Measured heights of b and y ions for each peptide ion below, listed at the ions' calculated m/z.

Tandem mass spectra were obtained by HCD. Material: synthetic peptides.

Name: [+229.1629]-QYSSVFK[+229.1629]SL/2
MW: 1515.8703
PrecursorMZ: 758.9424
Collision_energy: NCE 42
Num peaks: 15
358.229 100 b1
521.292 33 b2
576.392 29 y3
580.332 8 y8^2+
608.324 30 b3
649.879 11 b7^2+
693.395 3 b8^2+
695.356 58 b4
723.460 35 y4
794.425 36 b5
822.529 9 y5
909.561 9 y6
941.493 23 b6
996.593 13 y7
1159.656 13 y8

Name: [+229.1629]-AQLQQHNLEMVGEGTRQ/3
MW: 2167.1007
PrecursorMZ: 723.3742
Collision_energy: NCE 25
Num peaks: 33
147.076 2 y1
301.207 2 b1
303.178 2 y2
404.225 1 y3
429.266 6 b2
461.247 16 y4
468.267 39 b6^2+
525.288 100 b7^2+
542.350 9 b3
581.830 64 b8^2+
590.289 6 y5
646.351 85 b9^2+
647.311 54 y6
670.409 18 b4
685.828 22 y12^2+
711.872 53 b10^2+
746.379 29 y7
761.406 37 b11^2+
789.917 7 b12^2+
798.467 35 b5
813.886 1 y14^2+
854.438 13 b13^2+
877.420 39 y8
882.949 3 b14^2+
933.472 3 b15^2+
934.458 2 y16^2+
935.526 6 b6
1006.462 47 y9
1011.523 2 b16^2+
1119.546 31 y10
1233.589 29 y11
1370.648 6 y12
1498.707 1 y13

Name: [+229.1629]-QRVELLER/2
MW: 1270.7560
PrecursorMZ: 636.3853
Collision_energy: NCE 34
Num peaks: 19
175.119 100 y1
304.162 6 y2
358.229 14 b1
371.724 22 b4^2+
417.246 4 y3
428.266 8 b5^2+
457.775 4 y7^2+
484.808 8 b6^2+
514.330 9 b2
530.330 22 y4
549.329 15 b7^2+
613.398 3 b3
659.372 7 y5
742.441 17 b4
758.441 13 y6
855.525 9 b5
914.542 2 y7
968.609 8 b6
1097.652 38 b7

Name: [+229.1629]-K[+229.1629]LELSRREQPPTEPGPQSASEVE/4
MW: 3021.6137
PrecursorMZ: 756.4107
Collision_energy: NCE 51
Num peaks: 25
148.060 100 y1
247.129 48 y2
294.218 21 b1^2+
350.760 8 b2^2+
415.281 38 b3^2+
447.963 14 b7^3+
471.823 16 b4^2+
490.977 20 b8^3+
515.339 7 b5^2+
533.663 21 b9^3+
566.014 15 b10^3+
587.428 47 b1
593.390 10 b6^2+
598.365 10 b11^3+
632.047 26 b12^3+
671.440 19 b7^2+
675.062 65 b13^3+
700.512 10 b2
707.412 40 b14^3+
726.420 41 b15^3+
735.961 28 b8^2+
799.991 12 b9^2+
829.555 33 b3
942.639 9 b4
1012.089 15 b13^2+

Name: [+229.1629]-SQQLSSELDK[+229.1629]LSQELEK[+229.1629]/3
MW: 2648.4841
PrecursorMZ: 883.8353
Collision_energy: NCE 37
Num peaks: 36
317.202 26 b1
376.276 58 y1
445.261 26 b2
505.318 25 y2
573.319 44 b3
618.402 30 y3
686.403 29 b4
716.942 100 y8^2+
747.445 20 y4
773.435 17 b5
774.456 18 y9^2+
787.943 38 b10^2+
830.998 22 y10^2+
844.485 27 b11^2+
860.468 9 b6
875.504 14 y5
888.001 12 b12^2+
895.519 4 y11^2+
939.035 10 y12^2+
952.030 11 b13^2+
962.536 40 y6
982.551 20 y13^2+
989.510 15 b7
1016.552 21 b14^2+
1039.093 11 y14^2+
1073.094 10 b15^2+
1075.620 15 y7
1102.594 9 b8
1103.123 7 y15^2+
1137.615 15 b16^2+
1167.152 5 y16^2+
1217.621 39 b9
1432.878 3 y8
1547.905 2 y9
1574.879 1 b10
1687.963 1 b11

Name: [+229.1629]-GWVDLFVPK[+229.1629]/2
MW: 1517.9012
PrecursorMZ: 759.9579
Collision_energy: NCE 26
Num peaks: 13
287.192 5 b1
376.276 3 y1
473.271 9 b2
473.328 100 y2
572.339 6 b3
572.397 12 y3
687.366 46 b4
719.465 14 y4
800.450 17 b5
832.549 35 y5
947.519 34 b6
1046.587 64 b7
1232.724 3 y8

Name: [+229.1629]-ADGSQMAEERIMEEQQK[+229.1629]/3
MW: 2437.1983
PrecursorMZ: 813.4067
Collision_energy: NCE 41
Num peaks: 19
301.207 38 b1
376.276 83 y1
416.234 100 b2
473.256 13 b3
504.334 35 y2
560.288 24 b4
632.393 36 y3
645.856 18 y8^2+
652.809 9 b10^2+
688.346 85 b5
710.377 25 y9^2+
761.435 29 y4
819.387 49 b6
890.424 50 b7
903.914 12 b14^2+
1011.993 21 y15^2+
1019.467 32 b8
1021.519 24 y6
1148.509 17 b9

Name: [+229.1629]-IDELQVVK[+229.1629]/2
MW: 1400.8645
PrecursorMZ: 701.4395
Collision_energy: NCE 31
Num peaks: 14
343.254 57 b1
376.276 98 y1
458.281 100 b2
475.344 64 y2
574.413 43 y3
587.324 54 b3
700.408 46 b4
702.471 49 y4
815.555 33 y5
828.466 48 b5
927.535 45 b6
944.598 50 y6
1026.603 39 b7
1059.625 47 y7

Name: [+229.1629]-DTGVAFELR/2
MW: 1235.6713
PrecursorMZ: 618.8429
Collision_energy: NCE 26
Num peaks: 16
175.119 27 y1
288.203 100 y2
345.197 18 b1
417.246 1 y3
446.245 6 b2
503.266 3 b3
564.314 2 y4
602.335 12 b4
635.351 4 y5
673.372 20 b5
734.420 1 y6
791.441 6 y7
820.440 17 b6
892.489 17 y8
949.483 84 b7
1062.567 14 b8